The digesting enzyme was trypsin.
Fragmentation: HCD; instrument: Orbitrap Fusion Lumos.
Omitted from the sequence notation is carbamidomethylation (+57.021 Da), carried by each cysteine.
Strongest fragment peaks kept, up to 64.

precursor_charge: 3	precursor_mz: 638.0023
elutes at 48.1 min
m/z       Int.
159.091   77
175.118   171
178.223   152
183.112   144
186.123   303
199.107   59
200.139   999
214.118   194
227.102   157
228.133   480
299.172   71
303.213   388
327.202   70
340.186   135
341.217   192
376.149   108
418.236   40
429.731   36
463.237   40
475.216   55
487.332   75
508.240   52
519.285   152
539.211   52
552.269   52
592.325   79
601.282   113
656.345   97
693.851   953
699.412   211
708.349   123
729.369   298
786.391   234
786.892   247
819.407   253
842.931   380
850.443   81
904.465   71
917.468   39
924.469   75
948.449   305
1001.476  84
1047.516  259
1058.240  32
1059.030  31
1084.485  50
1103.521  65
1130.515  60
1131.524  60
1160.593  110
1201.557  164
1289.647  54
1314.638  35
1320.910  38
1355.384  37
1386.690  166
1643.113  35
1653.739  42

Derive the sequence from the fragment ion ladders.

The precursor has m/z 638.0023 and charge 3+, which gives a neutral mass of 1910.985 Da.

Reading the y ions from the C-terminus, with water plus a proton (19.018) as the start:
y1 175.118: +156.100 = R
y2 303.213: +128.095 = K
y3 418.236: +115.023 = D
y4 519.285: +101.049 = T
y6 819.407: +300.122 = tentatively H + Y, or N + W, order unknown
y7 948.449: +129.042 = E
y8 1047.516: +99.067 = V
y9 1160.593: +113.077 = L/I
y10 1289.647: +129.054 = E
y11 1386.690: +97.043 = P
Step from the final y ion to the whole peptide (MH+): 525.30 = a gap that this step does not resolve

b series, N-terminal end first, starting from the mass of a proton (1.007):
b2 228.133: +227.126 = tentatively A + R, or L/I + N, or Q + V, order unknown
b3 341.217: +113.084 = L/I

b 341.217 plus y 1386.690 differs from the neutral mass plus two protons by 185.09 = tentatively A + N, or G + Q, order unknown

So far the sequence reads (227.126 Da)L(185.09 Da)PELVE(300.122 Da)TDKR, with masses in place of the unread parts. Mass does not tell L from I, so L stands for either.

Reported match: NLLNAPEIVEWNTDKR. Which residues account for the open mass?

The gap of 227.126 is NL, calculated 227.127.
The gap of 185.09 is NA, calculated 185.080.
The gap of 300.122 is WN, calculated 300.122.
Its calculated mass is 1910.985 Da, and the precursor gives 1910.985.

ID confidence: almost certain
Ion assignments: y1 (175.118), y2 (303.213), y3 (418.236), y4 (519.285), y6 (819.407), y7 (948.449), y8 (1047.516), y9 (1160.593), y10 (1289.647), y11 (1386.690), y11++ (693.851), y12++ (729.369), y13++ (786.391), y14++ (842.931), b2 (228.133), b3 (341.217), a2 (200.139), int. PE-CO (199.107), int. PE (227.102), int. LNA (299.172), int. PEI (340.186), imm. W (159.091), y13++ isotope (786.892)